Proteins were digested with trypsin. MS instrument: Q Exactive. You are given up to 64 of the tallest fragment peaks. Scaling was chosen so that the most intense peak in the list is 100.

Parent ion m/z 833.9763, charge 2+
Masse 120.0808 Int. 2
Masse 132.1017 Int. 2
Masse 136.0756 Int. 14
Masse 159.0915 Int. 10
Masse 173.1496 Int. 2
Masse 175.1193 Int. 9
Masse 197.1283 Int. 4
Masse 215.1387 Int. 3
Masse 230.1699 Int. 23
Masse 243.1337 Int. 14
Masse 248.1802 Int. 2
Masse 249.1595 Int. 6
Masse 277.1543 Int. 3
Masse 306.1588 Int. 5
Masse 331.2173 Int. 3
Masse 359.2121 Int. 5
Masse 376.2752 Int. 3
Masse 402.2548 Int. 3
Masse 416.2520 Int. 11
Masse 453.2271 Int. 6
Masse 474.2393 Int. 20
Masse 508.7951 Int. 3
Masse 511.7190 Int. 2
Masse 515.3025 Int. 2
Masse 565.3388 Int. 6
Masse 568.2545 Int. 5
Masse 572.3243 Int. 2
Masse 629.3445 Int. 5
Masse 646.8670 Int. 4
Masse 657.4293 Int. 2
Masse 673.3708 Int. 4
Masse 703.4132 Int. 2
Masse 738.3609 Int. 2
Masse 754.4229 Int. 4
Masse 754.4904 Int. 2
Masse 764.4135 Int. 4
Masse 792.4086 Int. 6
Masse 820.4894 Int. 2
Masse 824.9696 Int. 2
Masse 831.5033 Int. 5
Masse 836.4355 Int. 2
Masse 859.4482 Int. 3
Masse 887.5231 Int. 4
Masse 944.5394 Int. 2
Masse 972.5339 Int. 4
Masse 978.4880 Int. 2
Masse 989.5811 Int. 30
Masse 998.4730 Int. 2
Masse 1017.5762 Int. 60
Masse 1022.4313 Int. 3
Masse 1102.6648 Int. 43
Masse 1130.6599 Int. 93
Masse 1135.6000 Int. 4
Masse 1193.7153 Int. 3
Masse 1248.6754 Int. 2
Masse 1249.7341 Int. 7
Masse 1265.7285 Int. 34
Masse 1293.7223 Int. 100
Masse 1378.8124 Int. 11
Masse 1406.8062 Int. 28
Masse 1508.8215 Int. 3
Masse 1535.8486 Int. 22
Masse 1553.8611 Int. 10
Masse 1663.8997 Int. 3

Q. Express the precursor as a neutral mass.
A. Neutral mass: 1665.938 Da; formula: (m/z − 1.00728) × 2.

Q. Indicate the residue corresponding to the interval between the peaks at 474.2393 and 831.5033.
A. Gap: 357.2640 | Match: lysine (K) with a TMT 6/10/11-plex tag | Residue mass: 357.2579

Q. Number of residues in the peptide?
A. A total of 9 residues.

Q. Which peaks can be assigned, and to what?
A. 132.10 y(1), 136.08 imm(Y), 159.09 imm(W), 230.17 whole tag, 243.13 y(2)-18, 249.16 int(IY-28), 277.15 int(IY), 331.22 a(1), 359.21 b(1), 474.24 b(2), 657.43 int(K[TMT6plex]WI), 820.49 int(K[TMT6plex]WIY), 824.97 p-18(2+), 831.50 b(3), 989.58 a(4), 1017.58 b(4), 1102.66 a(5), 1130.66 b(5), 1193.72 y(7), 1265.73 a(6), 1293.72 b(6), 1378.81 a(7), 1406.81 b(7), 1535.85 b(8)

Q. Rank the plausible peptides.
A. [TMT6plex]-EDK[TMT6plex]WIYIEL
Certainty: 0.99

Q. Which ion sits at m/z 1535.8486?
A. The ion b(8) accounts for m/z 1535.8486: the first 8 residues (EDKWIYIE), charge 1+.

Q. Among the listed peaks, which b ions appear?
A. b1, b2, b3, b4, b5, b6, b7 and b8.

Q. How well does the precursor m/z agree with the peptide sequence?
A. We calculate m/z 833.9765, so the error is -0.2 ppm.